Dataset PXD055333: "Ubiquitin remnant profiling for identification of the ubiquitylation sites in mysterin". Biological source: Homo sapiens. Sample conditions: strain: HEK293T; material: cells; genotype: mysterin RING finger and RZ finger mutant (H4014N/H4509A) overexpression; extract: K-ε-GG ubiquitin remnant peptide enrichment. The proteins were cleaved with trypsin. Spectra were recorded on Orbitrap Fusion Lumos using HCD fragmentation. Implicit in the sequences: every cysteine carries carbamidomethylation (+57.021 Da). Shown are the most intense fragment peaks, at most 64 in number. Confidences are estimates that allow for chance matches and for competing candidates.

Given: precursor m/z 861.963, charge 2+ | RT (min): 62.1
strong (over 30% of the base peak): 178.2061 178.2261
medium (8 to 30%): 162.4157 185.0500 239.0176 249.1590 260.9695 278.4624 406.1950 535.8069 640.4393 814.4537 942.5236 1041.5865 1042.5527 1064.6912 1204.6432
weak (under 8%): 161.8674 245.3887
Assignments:
y8: 1041.59
y7: 942.52
y6: 814.45
a2: 249.16
b3: 406.20
y9: 1204.64
Assignment: YIEIYVQK(+114.04)VNPSR (confidence 90%)
Chemical formula: C78H123N21O23; Calculated mass: 1721.9101 Da; Matched intensity: 23%; Cleavages seen: 5 of 12